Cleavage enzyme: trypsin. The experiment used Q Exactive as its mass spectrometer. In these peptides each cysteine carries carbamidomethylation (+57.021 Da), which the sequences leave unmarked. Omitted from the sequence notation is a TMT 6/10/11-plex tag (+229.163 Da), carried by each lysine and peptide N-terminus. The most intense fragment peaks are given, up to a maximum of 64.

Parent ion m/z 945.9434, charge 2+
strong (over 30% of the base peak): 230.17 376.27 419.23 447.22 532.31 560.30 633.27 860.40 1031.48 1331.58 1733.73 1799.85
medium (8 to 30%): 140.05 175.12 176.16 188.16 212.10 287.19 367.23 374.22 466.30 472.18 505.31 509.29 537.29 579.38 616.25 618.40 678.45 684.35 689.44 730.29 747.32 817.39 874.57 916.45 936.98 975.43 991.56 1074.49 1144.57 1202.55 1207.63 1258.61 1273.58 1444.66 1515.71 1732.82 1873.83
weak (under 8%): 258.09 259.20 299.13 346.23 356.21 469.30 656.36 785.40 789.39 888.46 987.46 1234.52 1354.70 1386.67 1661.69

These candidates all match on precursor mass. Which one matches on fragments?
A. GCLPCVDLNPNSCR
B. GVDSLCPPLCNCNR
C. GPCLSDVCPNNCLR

The answer is A.

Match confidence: confident
Interpreted peaks:
- 175.12: y1
- 212.10: internal-NP
- 230.17: whole tag
- 258.09: internal-PC
- 259.20: a1
- 287.19: b1
- 299.13: internal-PNS
- 419.23: a2
- 447.22: b2
- 472.18: internal-PCVD
- 532.31: a3
- 560.30: b3
- 616.25: y5-NH3
- 633.27: y5
- 730.29: y6-NH3
- 747.32: y6
- 789.39: a5
- 817.39: b5
- 860.40: y7
- 888.46: a6
- 916.45: b6
- 975.43: y8
- 1031.48: b7
- 1074.49: y9
- 1144.57: b8
- 1234.52: y10
- 1258.61: b9
- 1331.58: y11
- 1444.66: y12